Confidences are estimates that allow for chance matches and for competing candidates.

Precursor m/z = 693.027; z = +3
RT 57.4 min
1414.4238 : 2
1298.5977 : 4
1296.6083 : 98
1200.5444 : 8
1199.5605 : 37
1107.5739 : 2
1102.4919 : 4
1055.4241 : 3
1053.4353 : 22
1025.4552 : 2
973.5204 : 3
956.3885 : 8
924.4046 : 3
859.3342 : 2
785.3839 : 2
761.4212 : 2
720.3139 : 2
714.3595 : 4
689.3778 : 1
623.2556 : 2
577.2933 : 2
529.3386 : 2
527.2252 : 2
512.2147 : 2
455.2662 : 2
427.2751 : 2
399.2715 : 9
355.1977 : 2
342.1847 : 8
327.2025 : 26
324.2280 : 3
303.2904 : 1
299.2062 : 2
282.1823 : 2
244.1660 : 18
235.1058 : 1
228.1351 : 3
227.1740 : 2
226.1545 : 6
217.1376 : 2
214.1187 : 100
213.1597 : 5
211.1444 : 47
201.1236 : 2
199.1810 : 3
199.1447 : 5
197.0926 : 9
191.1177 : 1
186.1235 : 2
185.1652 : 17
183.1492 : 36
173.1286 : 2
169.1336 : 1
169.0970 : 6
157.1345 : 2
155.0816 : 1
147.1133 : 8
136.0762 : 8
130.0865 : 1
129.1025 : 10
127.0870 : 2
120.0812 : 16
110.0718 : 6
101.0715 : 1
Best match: VNIMPIIPPGMEAHGFEPK
Estimated probability: 99%
Other possibilities: none in contention
PTMs: none
Formula: C95H149N23O25S2
Bonds covered: 10 of 18
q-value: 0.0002
Source protein: ABC transporter substrate-binding protein (TPE_1665, S5ZNJ6)
Residues: 53-71
Observed mass: 2076.059 Da
Order taken from the database: V1-N2, M4-I7, G10-E12, G15-E17
What each peak is: 147.11 is y1, 244.17 is y2, 577.29 is y5, 714.36 is y6, 785.38 is y7, 1102.49 is y10, 1199.56 is y11, 1296.61 is y12, 214.12 is b2, 327.20 is b3, 129.10 is y1-H2O, 130.09 is y1-NH3, 226.15 is y2-H2O, 355.20 is y3-H2O, 197.09 is b2-NH3, 186.12 is a2, 299.21 is a3, 127.09 is PG-CO internal, 155.08 is PG internal, 183.15 is PI-CO internal, 199.18 is II-CO internal, 211.14 is PI internal, 227.17 is II internal, 228.14 is NI internal, 324.23 is PII internal, 342.18 is IMP internal, 455.27 is IMPI internal, 512.21 is PPGME internal, 110.07 is immonium H, 120.08 is immonium F

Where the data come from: Conditions of this sample: organism: Treponema pedis; material: cell pellet. Protein digestion was performed with trypsin. The peptides were measured on Q Exactive.